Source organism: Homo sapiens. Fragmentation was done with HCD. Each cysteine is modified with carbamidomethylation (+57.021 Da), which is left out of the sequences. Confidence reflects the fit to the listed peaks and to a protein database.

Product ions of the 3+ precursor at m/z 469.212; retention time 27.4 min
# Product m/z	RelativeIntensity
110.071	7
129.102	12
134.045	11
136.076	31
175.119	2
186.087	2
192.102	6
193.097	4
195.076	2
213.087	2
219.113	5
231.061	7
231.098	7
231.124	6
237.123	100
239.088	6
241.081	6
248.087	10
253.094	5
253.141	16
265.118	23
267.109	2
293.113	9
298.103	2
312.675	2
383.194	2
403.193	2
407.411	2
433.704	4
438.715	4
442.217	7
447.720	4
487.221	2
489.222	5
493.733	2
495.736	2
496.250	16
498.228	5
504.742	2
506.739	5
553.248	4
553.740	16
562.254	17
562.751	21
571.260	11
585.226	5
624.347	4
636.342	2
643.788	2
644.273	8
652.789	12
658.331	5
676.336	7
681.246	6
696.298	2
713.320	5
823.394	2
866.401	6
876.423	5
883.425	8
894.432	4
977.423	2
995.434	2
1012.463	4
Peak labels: a2 at 237.123, Imm-Y at 136.076, b2 at 265.118, y10-NH3^2 at 562.751, y10-H2O^2 at 562.254, y11^2 at 652.789, y10^2 at 571.260, y1 at 134.045, y2 at 248.087, y5^2 at 293.113, y11-NH3^2 at 644.273, y8 at 883.425, y2-NH3 at 231.061, Imm-H at 110.071, y8^2 at 442.217, y8-NH3 at 866.401, y5 at 585.226, y9^2 at 506.739, y9-NH3^2 at 498.228, y6 at 713.320, y9 at 1012.463, y8-NH3^2 at 433.704, y9-NH3 at 995.434, y11-H2O^2 at 643.788, y6-NH3 at 696.298, int HE at 267.109, int AN at 186.087
Possible identities:
1) TYEEGLKHEANN(deam) (favoured)
2) TYEEGLKHEAN(deam)N (outside chance)
The peaks do not settle the modification site.
Protein match: Stress-induced-phosphoprotein 1 (STIP1, P31948) | Position in protein: 94-105 | Protein's organism: Homo sapiens